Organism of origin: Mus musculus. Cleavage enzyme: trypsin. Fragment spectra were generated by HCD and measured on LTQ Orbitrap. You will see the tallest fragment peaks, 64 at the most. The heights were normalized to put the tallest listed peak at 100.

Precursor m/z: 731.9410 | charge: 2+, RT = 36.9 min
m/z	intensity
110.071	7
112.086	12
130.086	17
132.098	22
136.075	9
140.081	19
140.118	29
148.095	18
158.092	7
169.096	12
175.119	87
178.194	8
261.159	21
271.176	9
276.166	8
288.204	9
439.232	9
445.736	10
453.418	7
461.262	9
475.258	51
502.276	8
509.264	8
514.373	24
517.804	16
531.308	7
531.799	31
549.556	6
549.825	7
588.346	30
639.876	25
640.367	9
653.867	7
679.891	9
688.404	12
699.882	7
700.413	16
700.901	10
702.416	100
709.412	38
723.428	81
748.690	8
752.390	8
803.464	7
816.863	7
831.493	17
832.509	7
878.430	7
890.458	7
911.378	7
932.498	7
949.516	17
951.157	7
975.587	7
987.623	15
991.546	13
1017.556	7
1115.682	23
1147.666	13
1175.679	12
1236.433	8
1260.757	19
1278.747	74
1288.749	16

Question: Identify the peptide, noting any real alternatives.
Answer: (+28.03)-RYQK(+28.03)STELLIR, probability 90%

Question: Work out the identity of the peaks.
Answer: immonium R-NH3 112.086, immonium Y 136.075, y1-NH3 158.092, y1 175.119, y2-NH3 271.176, y2 288.204, b7++ 475.258, y4 514.373, b8++ 531.799, y9-NH3++ 549.825, b9++ 588.346, y10++ 639.876, precursor-NH3++ 723.428, y7 831.493, b7-NH3 932.498, b7 949.516, y8 987.623, y9 1115.682, b9 1175.679, y10 1278.747

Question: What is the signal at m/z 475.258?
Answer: Peak m/z 475.258 -> b7++: the first 7 residues (RYQKSTE), charge 2+.

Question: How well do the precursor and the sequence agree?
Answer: Calc. m/z 731.9407, error +0.5 ppm.

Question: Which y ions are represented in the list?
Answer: y1, y2, y4, y7, y8, y9 and y10.

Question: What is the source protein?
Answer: Histone H3.3 (H3-3a, P84244), residues 54 to 64 (shared; other genes: 8).